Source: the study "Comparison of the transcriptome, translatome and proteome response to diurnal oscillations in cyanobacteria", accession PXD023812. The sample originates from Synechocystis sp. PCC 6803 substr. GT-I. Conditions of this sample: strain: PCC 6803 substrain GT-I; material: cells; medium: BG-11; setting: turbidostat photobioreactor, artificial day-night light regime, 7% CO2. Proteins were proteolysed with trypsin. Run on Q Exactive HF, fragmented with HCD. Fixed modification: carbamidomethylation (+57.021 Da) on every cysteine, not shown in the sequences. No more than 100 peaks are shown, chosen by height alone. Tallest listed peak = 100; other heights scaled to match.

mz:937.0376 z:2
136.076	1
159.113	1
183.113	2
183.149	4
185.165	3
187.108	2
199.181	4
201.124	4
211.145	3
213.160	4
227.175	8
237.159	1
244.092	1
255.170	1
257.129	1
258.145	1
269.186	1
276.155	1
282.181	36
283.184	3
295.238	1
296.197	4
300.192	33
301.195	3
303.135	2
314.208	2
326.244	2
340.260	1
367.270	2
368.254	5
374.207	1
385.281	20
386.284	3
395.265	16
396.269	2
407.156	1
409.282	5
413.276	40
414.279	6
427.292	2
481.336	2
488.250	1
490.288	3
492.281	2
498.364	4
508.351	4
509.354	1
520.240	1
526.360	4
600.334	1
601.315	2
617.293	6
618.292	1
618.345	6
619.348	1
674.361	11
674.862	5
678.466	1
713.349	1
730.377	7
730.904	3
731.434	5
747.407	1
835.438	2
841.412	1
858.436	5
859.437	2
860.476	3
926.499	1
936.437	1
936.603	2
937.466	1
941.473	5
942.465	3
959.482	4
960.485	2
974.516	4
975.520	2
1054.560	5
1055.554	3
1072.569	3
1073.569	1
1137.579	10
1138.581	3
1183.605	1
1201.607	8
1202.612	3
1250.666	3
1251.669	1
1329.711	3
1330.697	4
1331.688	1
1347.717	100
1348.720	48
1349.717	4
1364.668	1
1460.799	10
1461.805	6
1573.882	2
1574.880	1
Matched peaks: y2 276.155; y4 490.288; y5 618.345; y6 731.434; y7 860.476; y8 974.516; y9 1137.579; y10 1250.666; y11 1347.717; y11++ 674.361; y12 1460.799; y12++ 730.904; y13 1573.882; b2 201.124; b3 300.192; b4 413.276; b5 526.360; y2-H2O 258.145; y5-H2O 600.334; y5-NH3 601.315; y11-H2O 1329.711; y11-NH3 1330.697; b2-H2O 183.113; b3-H2O 282.181; b4-H2O 395.265; b5-H2O 508.351; a4 385.281; a5 498.364; SV-CO internal 159.113; IP-CO internal 183.149; VI-CO internal 185.165; SV internal 187.108; II-CO internal 199.181; IP internal 211.145; VI internal 213.160; II internal 227.175; NE internal 244.092; VII internal 326.244; PIY internal 374.207; YNE internal 407.156; PIYN internal 488.250; IYNE internal 520.240; PIYNE internal 617.293; PIYNEI internal 730.377; Imm-Y 136.076; b3-H2O M+1 283.184; b3 M+1 301.195; a4 M+1 386.284; b4-H2O M+1 396.269; b4 M+1 414.279; b5-H2O M+1 509.354; PIYNE internal M+1 618.292; y5 M+1 619.348; y11++ M+1 674.862; y8 M+1 975.520; y9 M+1 1138.581; y10 M+1 1251.669; y11 M+1 1348.720; y11 M+2 1349.717; y12 M+1 1461.805; y13 M+1 1574.880
Peptide: LSVIIPIYNEIQTIEK (0.99)
Molecular formula: C87H145N19O26
Calculated monoisotopic mass: 1872.0608 Da
Precursor error: -0.1 ppm
Intensity explained: 85%
Order not shown by the fragments: L1-S2, T13-I14, E15-K16